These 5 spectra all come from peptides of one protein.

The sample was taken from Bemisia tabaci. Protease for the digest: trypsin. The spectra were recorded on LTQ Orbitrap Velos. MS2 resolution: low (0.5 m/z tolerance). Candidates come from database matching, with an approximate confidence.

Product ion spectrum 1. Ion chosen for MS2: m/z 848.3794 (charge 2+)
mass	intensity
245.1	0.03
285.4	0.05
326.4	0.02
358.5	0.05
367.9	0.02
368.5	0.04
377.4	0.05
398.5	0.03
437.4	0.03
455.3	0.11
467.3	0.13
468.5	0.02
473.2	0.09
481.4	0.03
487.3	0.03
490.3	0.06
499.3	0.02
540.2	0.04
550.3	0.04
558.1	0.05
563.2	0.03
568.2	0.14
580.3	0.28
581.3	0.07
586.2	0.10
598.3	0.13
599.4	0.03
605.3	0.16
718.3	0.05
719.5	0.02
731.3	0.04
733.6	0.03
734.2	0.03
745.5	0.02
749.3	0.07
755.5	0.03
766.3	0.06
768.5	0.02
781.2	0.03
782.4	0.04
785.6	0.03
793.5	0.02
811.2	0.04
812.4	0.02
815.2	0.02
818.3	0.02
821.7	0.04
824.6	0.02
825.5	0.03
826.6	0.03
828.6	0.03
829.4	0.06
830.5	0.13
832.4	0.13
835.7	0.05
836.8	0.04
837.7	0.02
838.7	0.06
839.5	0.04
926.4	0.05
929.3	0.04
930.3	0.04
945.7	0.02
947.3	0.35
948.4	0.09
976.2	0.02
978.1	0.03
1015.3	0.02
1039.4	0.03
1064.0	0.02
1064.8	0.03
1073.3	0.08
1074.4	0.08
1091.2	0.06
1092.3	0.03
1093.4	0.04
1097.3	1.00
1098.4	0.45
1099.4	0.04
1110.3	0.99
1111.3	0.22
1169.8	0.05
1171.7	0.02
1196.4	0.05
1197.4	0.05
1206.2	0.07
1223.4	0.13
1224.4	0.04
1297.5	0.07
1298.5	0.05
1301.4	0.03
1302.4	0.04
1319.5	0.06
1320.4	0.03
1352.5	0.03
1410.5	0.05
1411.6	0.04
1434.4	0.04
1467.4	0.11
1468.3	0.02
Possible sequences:
1. EVDEIYDNLDLDDK (99%)
Fragment matches: 245.1 (y2-NH3), 455.3 (b4-H2O), 473.2 (b4), 490.3 (y4), 558.1 (a5), 568.2 (b5-H2O), 586.2 (b5), 605.3 (y5), 718.3 (y6), 719.5 (y6 isotope), 731.3 (b6-H2O), 749.3 (b6), 832.4 (y7), 929.3 (y8-H2O), 947.3 (y8), 948.4 (y8 isotope), 1073.3 (b9-H2O), 1093.4 (y9-NH3), 1110.3 (y9), 1111.3 (y9 isotope), 1223.4 (y10), 1224.4 (y10 isotope), 1319.5 (b11), 1320.4 (b11 isotope), 1352.5 (y11), 1434.4 (b12), 1467.4 (y12), 1468.3 (y12 isotope)

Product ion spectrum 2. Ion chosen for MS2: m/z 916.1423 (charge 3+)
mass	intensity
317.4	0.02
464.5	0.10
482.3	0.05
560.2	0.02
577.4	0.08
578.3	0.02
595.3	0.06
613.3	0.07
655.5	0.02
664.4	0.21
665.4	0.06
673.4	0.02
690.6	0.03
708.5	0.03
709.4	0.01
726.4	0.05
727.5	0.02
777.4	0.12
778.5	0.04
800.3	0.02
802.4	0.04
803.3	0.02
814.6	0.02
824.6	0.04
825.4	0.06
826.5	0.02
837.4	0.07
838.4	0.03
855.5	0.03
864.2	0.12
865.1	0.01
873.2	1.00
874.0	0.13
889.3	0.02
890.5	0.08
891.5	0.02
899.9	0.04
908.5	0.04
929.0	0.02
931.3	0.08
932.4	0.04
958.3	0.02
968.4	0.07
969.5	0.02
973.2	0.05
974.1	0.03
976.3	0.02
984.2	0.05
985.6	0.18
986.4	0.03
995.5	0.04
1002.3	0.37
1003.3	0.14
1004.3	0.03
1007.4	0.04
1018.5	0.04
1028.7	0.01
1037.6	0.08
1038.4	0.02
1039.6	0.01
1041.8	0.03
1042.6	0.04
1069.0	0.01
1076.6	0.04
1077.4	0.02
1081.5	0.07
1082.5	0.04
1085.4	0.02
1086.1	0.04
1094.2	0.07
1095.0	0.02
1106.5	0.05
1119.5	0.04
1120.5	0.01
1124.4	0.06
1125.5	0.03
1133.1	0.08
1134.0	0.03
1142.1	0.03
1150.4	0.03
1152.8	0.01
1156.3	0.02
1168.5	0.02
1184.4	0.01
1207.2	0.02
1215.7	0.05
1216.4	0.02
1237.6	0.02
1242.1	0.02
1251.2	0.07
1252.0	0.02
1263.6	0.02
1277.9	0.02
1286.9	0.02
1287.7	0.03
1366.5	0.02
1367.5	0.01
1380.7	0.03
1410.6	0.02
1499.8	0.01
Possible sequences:
1. ELDAMLEEAPGPINFTQLLSLFAAR (99%)
Fragment matches: 577.4 (y5), 578.3 (y5 isotope), 664.4 (y6), 665.4 (y6 isotope), 673.4 (b6), 777.4 (y7), 778.5 (y7 isotope), 802.4 (b7), 803.3 (b7 isotope), 824.6 (y15++), 873.2 (y16++), 890.5 (y8), 891.5 (y8 isotope), 908.5 (y17++), 931.3 (b8), 932.4 (b8 isotope), 973.2 (y18++), 985.6 (b18++), 1002.3 (b9), 1003.3 (b9 isotope), 1037.6 (y19++), 1081.5 (b10-H2O), 1082.5 (b10-H2O isotope), 1094.2 (y20++), 1119.5 (y10), 1120.5 (y10 isotope), 1133.1 (b21-H2O++), 1142.1 (b21++), 1215.7 (b22++), 1251.2 (b23++), 1380.7 (y12)

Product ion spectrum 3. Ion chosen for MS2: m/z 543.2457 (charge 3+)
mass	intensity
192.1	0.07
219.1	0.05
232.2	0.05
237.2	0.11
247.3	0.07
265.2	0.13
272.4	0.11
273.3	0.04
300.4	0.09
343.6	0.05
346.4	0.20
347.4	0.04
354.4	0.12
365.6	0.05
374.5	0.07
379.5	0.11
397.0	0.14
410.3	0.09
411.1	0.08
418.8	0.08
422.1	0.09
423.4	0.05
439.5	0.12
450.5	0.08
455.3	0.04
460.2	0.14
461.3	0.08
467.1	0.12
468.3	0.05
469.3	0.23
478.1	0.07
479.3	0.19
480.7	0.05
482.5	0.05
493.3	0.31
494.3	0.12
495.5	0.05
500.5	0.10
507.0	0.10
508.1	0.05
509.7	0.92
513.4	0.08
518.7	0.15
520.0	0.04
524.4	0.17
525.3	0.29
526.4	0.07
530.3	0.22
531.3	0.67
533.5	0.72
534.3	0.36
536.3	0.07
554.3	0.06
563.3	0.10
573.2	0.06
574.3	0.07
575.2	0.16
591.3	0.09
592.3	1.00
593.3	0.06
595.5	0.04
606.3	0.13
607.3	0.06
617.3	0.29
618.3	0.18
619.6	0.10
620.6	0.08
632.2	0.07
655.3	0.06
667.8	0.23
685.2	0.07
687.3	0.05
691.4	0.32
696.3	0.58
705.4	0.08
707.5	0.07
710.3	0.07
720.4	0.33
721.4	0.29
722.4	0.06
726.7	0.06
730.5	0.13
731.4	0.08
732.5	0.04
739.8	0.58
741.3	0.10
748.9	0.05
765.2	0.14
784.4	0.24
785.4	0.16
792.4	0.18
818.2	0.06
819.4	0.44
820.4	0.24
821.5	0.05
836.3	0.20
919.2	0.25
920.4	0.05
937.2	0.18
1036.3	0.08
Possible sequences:
1. MSGGSDDDATVINAFK (99%)
Fragment matches: 219.1 (b2), 418.8 (b9++), 460.2 (b10-H2O++), 469.3 (b10++), 479.3 (y4), 509.7 (b11-H2O++), 518.7 (b11++), 574.3 (y5-H2O), 575.2 (b12++), 592.3 (y5), 593.3 (y5 isotope), 667.8 (b14++ or y13-H2O++), 691.4 (y6), 696.3 (y14-H2O++), 705.4 (y14++), 739.8 (y15-H2O++), 741.3 (b15++), 748.9 (y15++), 765.2 (b8), 792.4 (y7), 818.2 (b9-H2O), 836.3 (b9), 1036.3 (b11)

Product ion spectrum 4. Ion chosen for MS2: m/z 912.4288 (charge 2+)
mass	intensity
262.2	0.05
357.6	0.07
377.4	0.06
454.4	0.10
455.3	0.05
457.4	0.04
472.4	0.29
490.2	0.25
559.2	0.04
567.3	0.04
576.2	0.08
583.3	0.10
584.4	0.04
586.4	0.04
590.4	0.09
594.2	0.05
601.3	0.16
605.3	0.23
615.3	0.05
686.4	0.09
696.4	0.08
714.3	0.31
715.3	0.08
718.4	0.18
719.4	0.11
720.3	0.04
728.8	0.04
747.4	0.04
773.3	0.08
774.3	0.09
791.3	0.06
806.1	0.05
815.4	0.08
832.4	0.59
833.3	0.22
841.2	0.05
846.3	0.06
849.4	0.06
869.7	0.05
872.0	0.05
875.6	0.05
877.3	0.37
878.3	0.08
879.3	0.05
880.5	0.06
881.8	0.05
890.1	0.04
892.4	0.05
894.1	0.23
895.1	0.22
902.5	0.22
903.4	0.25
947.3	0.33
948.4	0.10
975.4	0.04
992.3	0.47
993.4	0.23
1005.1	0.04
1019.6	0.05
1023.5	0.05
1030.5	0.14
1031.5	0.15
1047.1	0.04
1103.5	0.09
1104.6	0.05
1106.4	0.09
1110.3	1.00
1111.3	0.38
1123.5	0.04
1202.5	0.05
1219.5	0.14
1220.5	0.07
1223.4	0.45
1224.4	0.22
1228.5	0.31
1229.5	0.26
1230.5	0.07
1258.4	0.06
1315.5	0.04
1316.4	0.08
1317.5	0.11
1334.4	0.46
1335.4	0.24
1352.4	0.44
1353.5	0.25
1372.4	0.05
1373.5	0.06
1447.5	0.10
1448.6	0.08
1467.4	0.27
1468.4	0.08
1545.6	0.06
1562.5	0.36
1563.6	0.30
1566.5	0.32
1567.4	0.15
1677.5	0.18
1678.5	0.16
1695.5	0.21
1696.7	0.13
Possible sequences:
1. KEVDEIYDNLDLDDK (99%)
Fragment matches: 490.2 (y4), 605.3 (y5), 714.3 (b6), 715.3 (b6 isotope), 718.4 (y6), 719.4 (y6 isotope), 832.4 (y7), 833.3 (y7 isotope), 877.3 (b7), 878.3 (b7 isotope), 903.4 (parent-H2O++), 947.3 (y8), 948.4 (y8 isotope), 975.4 (b8-NH3), 992.3 (b8), 993.4 (b8 isotope), 1106.4 (b9), 1110.3 (y9), 1111.3 (y9 isotope), 1202.5 (b10-NH3), 1219.5 (b10), 1220.5 (b10 isotope), 1223.4 (y10), 1224.4 (y10 isotope), 1316.4 (b11-H2O), 1317.5 (b11-NH3), 1334.4 (b11), 1352.4 (y11), 1353.5 (y11 isotope), 1447.5 (b12), 1448.6 (b12 isotope), 1467.4 (y12), 1468.4 (y12 isotope), 1545.6 (b13-NH3), 1562.5 (b13), 1563.6 (b13 isotope), 1566.5 (y13), 1567.4 (y13 isotope), 1677.5 (b14), 1678.5 (b14 isotope), 1695.5 (y14), 1696.7 (y14 isotope)

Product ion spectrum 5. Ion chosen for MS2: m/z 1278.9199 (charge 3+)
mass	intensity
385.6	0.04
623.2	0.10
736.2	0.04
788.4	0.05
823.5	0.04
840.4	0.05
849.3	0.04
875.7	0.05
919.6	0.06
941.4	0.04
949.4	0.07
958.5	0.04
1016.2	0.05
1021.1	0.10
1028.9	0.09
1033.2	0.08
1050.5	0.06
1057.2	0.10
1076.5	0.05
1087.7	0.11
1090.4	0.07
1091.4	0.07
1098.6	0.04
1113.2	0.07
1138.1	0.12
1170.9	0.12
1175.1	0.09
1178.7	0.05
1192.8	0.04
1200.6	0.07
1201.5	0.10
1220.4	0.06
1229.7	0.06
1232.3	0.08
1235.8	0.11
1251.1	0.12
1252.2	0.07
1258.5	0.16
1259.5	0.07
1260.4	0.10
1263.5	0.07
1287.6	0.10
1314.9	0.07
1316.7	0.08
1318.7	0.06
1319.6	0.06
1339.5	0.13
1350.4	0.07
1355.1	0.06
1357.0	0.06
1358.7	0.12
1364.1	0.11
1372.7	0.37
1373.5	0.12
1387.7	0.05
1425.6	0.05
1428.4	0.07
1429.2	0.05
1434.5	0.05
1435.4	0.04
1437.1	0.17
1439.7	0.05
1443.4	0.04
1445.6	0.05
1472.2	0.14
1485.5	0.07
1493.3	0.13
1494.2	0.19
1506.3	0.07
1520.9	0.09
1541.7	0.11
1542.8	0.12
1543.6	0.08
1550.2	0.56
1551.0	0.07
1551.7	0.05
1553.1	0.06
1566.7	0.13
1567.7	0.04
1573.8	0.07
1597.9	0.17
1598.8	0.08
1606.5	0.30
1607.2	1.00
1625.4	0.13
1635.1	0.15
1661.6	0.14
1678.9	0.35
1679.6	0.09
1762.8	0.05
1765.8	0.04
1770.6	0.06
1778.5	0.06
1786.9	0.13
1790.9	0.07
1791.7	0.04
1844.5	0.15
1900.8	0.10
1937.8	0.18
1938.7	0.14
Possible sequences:
1. EVDEIYDNLDLDDKGYFETDEIIQLLLGSSEDE (99%)
Fragment matches: 623.2 (y6), 736.2 (y7), 849.3 (y8), 949.4 (b16++), 1087.7 (b18++), 1090.4 (y10), 1138.1 (b19++), 1201.5 (y21++), 1251.1 (b21-H2O++), 1258.5 (y22++), 1260.4 (b21++), 1316.7 (y12 or b22++), 1372.7 (y24++), 1434.5 (b12), 1435.4 (b12 isotope), 1437.1 (b24++), 1445.6 (y13), 1494.2 (b25++), 1541.7 (b26-NH3++ or b26-H2O++), 1542.8 (y14-H2O), 1550.2 (b26++), 1597.9 (b27-H2O++), 1607.2 (b27++), 1625.4 (y28++), 1635.1 (b28++), 1661.6 (y15), 1678.9 (b29++), 1786.9 (b31++), 1790.9 (y16), 1791.7 (y16 isotope), 1844.5 (b32++ or y32-H2O++), 1937.8 (y17), 1938.7 (y17 isotope)

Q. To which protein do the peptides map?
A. EF-hand domain-containing protein (BEMITA_LOCUS13021, A0A9P0FA61).

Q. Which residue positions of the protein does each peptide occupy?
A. ELDAMLEEAPGPINFTQLLSLFAAR (102-126), MSGGSDDDATVINAFK (127-142), KEVDEIYDNLDLDDK (169-183), EVDEIYDNLDLDDK (170-183), EVDEIYDNLDLDDKGYFETDEIIQLLLGSSEDE (170-202).

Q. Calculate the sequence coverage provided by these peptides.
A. Sequence coverage: 75/202 residues, 37%.